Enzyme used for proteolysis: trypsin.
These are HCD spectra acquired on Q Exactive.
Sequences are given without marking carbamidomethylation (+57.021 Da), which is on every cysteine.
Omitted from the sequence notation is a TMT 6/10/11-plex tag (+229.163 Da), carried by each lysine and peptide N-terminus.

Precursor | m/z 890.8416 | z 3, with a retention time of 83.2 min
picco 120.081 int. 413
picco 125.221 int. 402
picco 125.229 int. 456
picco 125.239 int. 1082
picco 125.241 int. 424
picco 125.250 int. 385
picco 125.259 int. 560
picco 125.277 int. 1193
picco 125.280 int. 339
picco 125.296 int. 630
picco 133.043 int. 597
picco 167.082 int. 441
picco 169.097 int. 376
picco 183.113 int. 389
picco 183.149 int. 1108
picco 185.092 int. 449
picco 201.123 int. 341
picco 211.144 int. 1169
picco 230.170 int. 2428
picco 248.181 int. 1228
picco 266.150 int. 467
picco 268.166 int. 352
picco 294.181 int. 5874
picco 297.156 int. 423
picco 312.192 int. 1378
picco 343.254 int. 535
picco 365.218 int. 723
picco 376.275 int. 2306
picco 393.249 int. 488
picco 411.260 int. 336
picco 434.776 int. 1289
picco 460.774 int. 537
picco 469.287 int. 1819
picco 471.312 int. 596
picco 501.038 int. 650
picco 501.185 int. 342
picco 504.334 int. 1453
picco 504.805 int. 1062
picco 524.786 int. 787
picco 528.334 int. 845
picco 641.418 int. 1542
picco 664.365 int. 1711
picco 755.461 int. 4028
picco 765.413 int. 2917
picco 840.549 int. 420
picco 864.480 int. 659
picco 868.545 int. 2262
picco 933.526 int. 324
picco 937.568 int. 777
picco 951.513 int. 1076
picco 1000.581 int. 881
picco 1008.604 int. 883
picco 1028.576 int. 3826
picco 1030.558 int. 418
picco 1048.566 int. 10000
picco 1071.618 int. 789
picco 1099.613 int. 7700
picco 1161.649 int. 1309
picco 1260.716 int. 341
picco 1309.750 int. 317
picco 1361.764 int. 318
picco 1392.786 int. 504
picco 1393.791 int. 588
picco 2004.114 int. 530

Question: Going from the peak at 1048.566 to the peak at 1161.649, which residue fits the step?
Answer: The two peaks differ by 113.083; this matches leucine or isoleucine (L/I), residue mass 113.084.

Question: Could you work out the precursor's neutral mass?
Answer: Computed: 2669.503 Da. Method: (m/z − 1.00728) × 3.

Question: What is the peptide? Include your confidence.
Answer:
1. LQGLNLCAPLTVLPSVTCQK (99%)

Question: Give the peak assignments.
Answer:
- 376.275: y1
- 504.334: y2
- 664.365: y3
- 765.413: y4
- 864.480: y5
- 951.513: y6
- 1048.566: y7
- 524.786: y7^2+
- 1161.649: y8
- 1260.716: y9
- 1361.764: y10
- 343.254: b1
- 471.312: b2
- 528.334: b3
- 641.418: b4
- 755.461: b5
- 868.545: b6
- 1028.576: b7
- 1099.613: b8
- 1309.750: b10
- 1030.558: y7-H2O
- 1392.786: b11-H2O
- 840.549: a6
- 1000.581: a7
- 1071.618: a8
- 167.082: PS-H2O internal
- 169.097: AP internal
- 183.113: TV-H2O internal
- 183.149: PL-CO internal
- 185.092: PS internal
- 201.123: TV internal
- 211.144: PL internal
- 294.181: PLT-H2O internal
- 312.192: PLT internal
- 411.260: PLTV internal
- 133.043: C(cam) immonium
- 230.170: tag ion
- 1393.791: b11-H2O isotope

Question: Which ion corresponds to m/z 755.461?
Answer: The m/z 755.461 peak is b5, meaning the first 5 residues (LQGLN), charge 1+.

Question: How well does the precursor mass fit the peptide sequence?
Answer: We calculate m/z 890.8411, so the error is +0.6 ppm.

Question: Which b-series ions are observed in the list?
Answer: b1, b2, b3, b4, b5, b6, b7, b8 and b10.